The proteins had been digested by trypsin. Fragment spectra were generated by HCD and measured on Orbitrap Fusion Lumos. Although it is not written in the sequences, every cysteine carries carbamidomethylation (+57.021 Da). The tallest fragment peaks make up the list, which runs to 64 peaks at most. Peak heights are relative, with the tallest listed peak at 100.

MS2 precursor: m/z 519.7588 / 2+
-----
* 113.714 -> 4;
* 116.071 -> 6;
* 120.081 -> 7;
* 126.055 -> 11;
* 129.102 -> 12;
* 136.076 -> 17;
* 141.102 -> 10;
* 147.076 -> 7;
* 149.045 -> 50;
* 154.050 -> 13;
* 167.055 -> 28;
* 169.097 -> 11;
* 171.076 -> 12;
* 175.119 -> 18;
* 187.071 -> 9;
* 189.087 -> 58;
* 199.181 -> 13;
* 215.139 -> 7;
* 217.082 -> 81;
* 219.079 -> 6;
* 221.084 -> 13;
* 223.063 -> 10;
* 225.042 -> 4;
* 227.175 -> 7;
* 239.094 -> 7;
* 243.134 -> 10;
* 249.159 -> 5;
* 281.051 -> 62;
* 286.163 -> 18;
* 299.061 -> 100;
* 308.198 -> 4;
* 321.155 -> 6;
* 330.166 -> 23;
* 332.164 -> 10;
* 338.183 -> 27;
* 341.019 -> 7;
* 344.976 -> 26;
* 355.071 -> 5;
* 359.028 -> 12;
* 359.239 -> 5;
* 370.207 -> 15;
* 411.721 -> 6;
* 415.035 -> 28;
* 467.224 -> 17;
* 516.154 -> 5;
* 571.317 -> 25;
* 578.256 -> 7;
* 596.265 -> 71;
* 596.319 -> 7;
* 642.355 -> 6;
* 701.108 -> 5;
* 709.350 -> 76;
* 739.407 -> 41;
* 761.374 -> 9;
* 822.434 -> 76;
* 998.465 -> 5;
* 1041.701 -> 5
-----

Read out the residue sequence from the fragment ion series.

The precursor is at m/z 519.7588, its charge is 2+, and its neutral mass is 1037.503 Da.

Beginning at water plus a proton (19.018), read the y ions from the C-terminus:
y1 175.119: +156.101 = R
y2 338.183: +163.064 = Y
y3 467.224: +129.041 = E
y4 596.265: +129.041 = E
y5 709.350: +113.085 = L/I
y6 822.434: +113.084 = L/I
Mass difference, last y ion to MH+: 216.08 = tentatively D + T, or E + S, order unknown

b series, reading in from the N-terminus, initial value a proton (1.007):
b2 217.082: +216.075 = tentatively D + T, or E + S, order unknown
b3 330.166: +113.084 = L/I

Reading, N- to C-terminus: <gap 216.075>LLEEYR (unresolved stretches are given as masses). Any L could be I.

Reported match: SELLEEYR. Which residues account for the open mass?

- SE: calculated 216.075, observed 216.075
Its calculated mass is 1037.503 Da, and the precursor gives 1037.503.

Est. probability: 99%
Annotated peaks:
  136.076 Y immonium
  175.119 y1
  189.087 a2
  199.181 internal-LL-28
  215.139 internal-EL-28
  217.082 b2
  227.175 internal-LL
  243.134 internal-EL
  321.155 y2-17
  330.166 b3
  338.183 y2
  411.721 y6^2
  467.224 y3
  578.256 y4-18
  596.265 y4
  709.350 y5
  822.434 y6